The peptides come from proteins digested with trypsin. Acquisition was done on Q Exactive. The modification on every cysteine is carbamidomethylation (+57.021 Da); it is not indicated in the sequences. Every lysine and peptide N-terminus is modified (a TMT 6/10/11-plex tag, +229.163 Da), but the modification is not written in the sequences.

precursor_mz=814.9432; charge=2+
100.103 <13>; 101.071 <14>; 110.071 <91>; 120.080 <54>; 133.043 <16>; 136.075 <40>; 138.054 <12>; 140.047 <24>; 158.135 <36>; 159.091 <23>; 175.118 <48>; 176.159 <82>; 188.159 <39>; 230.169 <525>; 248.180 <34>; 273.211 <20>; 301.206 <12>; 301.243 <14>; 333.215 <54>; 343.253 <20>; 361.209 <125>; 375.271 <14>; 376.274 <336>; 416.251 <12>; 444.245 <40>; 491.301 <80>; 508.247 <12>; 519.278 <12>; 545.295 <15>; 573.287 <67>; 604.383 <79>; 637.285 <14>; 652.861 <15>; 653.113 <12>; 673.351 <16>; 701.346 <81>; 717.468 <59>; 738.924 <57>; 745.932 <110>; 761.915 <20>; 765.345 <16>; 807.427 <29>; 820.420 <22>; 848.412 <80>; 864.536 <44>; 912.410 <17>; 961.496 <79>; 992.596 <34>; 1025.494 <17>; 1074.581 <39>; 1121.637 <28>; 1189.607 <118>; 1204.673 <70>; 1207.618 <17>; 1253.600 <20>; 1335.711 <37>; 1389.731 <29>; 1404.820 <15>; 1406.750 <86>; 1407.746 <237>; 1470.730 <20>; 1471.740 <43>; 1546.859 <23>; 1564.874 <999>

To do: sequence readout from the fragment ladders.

From precursor m/z 814.9432 and charge 2+, the neutral mass comes to 1627.872 Da.

y ladder, read from the C-terminal end, beginning with water plus a proton (19.018):
y1 376.274: +357.256 = K(+229.16)
y2 491.301: +115.027 = D
y3 604.383: +113.082 = L/I
y4 717.468: +113.085 = L/I
y5 864.536: +147.068 = F
y6 992.596: +128.060 = Q
y7 1121.637: +129.041 = E
End of the y ladder to MH+: 507.24 = a gap that may be D + Y, or M + M(+15.99), after taking off the terminal +229.16 (this step gives no order)

Reading the b ions from the N-terminus, with a proton (1.007) as the start:
b1 361.209: +360.202 = M with the terminal +229.16
b2 508.247: +147.038 = M(+15.99)
b3 637.285: +129.038 = E
b4 765.345: +128.060 = Q
b5 912.410: +147.065 = F
b6 1025.494: +113.084 = L/I
b8 1253.600: +228.106 = a gap that may be D + L/I, or E + V, or M + P (this step gives no order)
Spacing between the final b ion and MH+ minus water: 357.27 = K(+229.16)

MM[+15.9949]EQFLLDK, calculated mass 1627.872 Da, is the peptide that was matched. Telling L from I takes more than these masses.

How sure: 0.98
Marked peaks: whole tag at 230.169, y1 at 376.274, b1 at 361.209, b8-CH4SO at 1189.607, b4-CH4SO at 701.346, y2 at 491.301, b5-CH4SO at 848.412, y3 at 604.383, b6-CH4SO at 961.496, y8-CH4SO at 1204.673, b3-CH4SO at 573.287, y4 at 717.468, a1 at 333.215, imm F at 120.080, y5 at 864.536, b2-CH4SO at 444.245, b7-CH4SO at 1074.581, y6 at 992.596, y7 at 1121.637, b8 at 1253.600, b6 at 1025.494, b5 at 912.410, b4 at 765.345, b3 at 637.285, imm Q at 101.071, b2 at 508.247